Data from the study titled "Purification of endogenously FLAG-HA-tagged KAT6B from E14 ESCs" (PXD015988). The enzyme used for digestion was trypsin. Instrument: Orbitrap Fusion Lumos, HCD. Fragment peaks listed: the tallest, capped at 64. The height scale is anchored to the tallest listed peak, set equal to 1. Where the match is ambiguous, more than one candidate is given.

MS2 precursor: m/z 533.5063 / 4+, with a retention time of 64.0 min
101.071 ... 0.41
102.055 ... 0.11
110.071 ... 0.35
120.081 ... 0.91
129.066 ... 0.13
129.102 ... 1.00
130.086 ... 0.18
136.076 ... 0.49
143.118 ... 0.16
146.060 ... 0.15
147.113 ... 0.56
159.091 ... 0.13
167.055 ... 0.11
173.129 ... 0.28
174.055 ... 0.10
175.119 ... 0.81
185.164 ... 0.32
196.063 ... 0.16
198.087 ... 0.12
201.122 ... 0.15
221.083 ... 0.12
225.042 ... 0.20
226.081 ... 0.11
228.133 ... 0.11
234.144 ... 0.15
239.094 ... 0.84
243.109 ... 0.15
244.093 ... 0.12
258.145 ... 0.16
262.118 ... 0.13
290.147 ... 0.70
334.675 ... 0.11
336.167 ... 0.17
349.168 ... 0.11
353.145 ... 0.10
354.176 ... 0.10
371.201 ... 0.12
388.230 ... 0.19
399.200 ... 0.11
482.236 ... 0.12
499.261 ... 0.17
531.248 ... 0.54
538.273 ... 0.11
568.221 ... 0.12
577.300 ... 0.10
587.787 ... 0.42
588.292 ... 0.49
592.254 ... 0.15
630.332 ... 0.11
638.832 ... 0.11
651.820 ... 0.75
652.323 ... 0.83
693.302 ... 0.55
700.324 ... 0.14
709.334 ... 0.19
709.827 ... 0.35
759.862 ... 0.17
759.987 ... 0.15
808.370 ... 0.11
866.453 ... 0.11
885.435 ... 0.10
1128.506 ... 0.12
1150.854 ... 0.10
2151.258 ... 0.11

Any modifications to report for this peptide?
Negative.

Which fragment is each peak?
y1+ (175.119), y2+ (290.147), y7++ (531.248), y8++ (587.787), y10++ (651.820), y11++ (709.334), y12++ (759.862), b4+ (371.201), b5+ (499.261), y11-H2O++ (700.324), y13-NH3++ (808.370), b4-NH3+ (354.176), b5-NH3+ (482.236), b7-NH3++ (349.168), internal-GNA (243.109), internal-DGA (244.093), Imm-Q (101.071), Imm-W (159.091), y8++ isotope (588.292), y10++ isotope (652.323)

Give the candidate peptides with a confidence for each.
KGNAQNTDGAIWQWRDDR (confidence 99%)

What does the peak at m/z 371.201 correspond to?
The peak at m/z 371.201 is assigned to b4+, which represents the first 4 residues (KGNA), charge 1+.

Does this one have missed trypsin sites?
2; cleavage was missed after K1 and R15.

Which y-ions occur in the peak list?
y1, y2, y7, y8, y10, y11 and y12.

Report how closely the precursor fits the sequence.
The theoretical m/z is 533.5071, which gives an error of -1.4 ppm.